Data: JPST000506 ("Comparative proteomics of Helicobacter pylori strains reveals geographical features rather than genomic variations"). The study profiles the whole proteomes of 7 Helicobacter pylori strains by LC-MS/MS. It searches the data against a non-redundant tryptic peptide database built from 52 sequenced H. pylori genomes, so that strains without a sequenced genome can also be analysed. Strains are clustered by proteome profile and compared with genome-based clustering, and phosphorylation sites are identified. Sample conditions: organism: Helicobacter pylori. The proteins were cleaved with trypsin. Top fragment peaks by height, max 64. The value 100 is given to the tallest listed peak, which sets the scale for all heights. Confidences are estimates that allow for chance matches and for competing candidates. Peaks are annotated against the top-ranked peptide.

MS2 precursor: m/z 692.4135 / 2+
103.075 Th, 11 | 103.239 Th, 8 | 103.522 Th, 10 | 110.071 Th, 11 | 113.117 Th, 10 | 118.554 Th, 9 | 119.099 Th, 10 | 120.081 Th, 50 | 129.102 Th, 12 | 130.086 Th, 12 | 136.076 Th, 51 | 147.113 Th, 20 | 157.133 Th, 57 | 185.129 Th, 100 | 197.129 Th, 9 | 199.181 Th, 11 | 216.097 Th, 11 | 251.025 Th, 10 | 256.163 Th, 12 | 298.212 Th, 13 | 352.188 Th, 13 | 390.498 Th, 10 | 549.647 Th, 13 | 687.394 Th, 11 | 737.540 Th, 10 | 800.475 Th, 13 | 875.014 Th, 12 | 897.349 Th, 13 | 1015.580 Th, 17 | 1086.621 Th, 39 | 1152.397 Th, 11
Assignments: y1 at 147.11, y6 at 687.39, y9 at 1015.58, y10 at 1086.62, b2 at 185.13, b3 at 298.21, y1-H2O at 129.10, y1-NH3 at 130.09, a2 at 157.13, int(SQ) at 216.10, int(ALA) at 256.16
Rank 1: IALASQLLENALK
Estimated confidence: 99%
Elemental formula: C62H110N16O19 | Calculated monoisotopic mass: 1382.8133 Da | Precursor mass error: -0.6 ppm | Share of listed intensity explained: 51% | Order not shown by the fragments: I1-A2, S5-L7, L8-L12